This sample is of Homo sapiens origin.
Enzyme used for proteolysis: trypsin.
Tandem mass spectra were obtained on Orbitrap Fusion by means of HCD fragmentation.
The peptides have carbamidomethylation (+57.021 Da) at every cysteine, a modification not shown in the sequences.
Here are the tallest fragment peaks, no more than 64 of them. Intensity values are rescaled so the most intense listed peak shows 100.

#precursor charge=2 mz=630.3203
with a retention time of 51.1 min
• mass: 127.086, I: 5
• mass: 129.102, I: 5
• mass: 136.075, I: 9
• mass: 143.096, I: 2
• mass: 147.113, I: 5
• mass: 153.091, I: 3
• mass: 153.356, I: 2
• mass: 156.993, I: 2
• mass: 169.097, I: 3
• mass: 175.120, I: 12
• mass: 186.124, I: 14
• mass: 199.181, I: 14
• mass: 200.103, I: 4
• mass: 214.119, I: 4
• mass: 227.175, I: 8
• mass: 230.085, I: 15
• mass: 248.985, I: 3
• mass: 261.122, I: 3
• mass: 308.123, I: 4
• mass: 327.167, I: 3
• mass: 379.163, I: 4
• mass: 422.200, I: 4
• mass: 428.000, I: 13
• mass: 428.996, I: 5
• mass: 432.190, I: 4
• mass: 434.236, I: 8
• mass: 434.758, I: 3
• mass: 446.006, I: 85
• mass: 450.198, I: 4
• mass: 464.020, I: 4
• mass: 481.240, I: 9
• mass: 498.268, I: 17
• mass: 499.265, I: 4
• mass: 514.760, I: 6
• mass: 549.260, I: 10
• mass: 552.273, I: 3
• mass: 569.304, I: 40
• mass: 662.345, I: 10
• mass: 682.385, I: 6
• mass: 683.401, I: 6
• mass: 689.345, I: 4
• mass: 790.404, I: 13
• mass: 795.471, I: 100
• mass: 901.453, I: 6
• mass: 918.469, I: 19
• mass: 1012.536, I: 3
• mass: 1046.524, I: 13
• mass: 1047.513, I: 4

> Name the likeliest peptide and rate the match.
NVQQQLDATSR (very strong)

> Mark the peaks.
ion	m/z
y1	175.120
y4	434.236
y5	549.260
y6	662.345
y7	790.404
y8	918.469
y9	1046.524
b2	214.119
y8-NH3	901.453
y9-H2O++	514.760
a2	186.124
int. QQQL	498.268

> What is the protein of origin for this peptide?
TIMELESS-interacting protein (TIPIN, Q9BVW5), residues 285 to 295.

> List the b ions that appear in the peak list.
b2.